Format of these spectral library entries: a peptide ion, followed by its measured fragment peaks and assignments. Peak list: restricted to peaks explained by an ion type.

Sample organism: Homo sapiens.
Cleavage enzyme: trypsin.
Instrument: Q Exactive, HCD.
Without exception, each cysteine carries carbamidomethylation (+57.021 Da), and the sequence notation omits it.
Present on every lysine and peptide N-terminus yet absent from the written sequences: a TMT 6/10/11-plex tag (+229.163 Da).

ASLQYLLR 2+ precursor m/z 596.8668
101.0715; 12 = imm. Q
112.0873; 7 = imm. R-NH3
136.0759; 42 = imm. Y
158.0925; 12 = y_1-NH3+
175.1192; 57 = y_1+
230.1706; 100 = tag ion
271.1767; 10 = y_2-NH3+
273.2127; 10 = a_1+
301.2089; 13 = b_1+
388.2397; 15 = b_2+
473.3303; 10 = a_3+
501.3266; 18 = b_3+
601.3903; 7 = a_4+
629.3830; 59 = b_4+
764.4559; 9 = a_5+
792.4469; 40 = b_5+
892.5271; 13 = y_7+
905.5291; 15 = b_6+
Reliability: 99%

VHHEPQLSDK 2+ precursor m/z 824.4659
110.0719; 14 = imm. H
230.1707; 69 = tag ion
267.1100; 8 = HE internal
275.1259; 13 = HH internal
301.2443; 23 = a_1+
329.2391; 38 = b_1+
376.2766; 55 = y_1+
386.1573; 14 = HHE-H2O internal
404.1692; 8 = HHE internal
438.3033; 12 = a_2+
466.2986; 43 = b_2+
491.3031; 7 = y_2+
575.3599; 11 = a_3+
578.3371; 15 = y_3+
603.3580; 25 = b_3+
660.3513; 12 = y_9++
691.4217; 12 = y_4+
704.4055; 13 = a_4+
732.4011; 50 = b_4+
916.5317; 100 = y_6+
1027.5565; 8 = y_7-H2O+
1045.5742; 21 = y_7+
1182.6394; 19 = y_8+
1272.6566; 10 = b_9+
1319.6941; 9 = y_9+
Reliability: 99%

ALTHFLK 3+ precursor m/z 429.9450
110.0717; 100 = imm. H
120.0811; 41 = imm. F
230.1704; 34 = tag ion
273.2123; 6 = a_1+
301.2077; 19 = b_1+
326.7015; 5 = b_4++
359.2496; 1 = y_1-NH3+
376.2761; 35 = y_1+
386.2985; 4 = a_2+
414.2915; 25 = b_2+
487.3456; 6 = a_3+
489.3603; 29 = y_2+
497.3292; 15 = b_3-H2O+
515.3397; 35 = b_3+
624.4026; 4 = a_4+
636.4288; 15 = y_3+
652.3985; 4 = b_4+
Reliability: 99%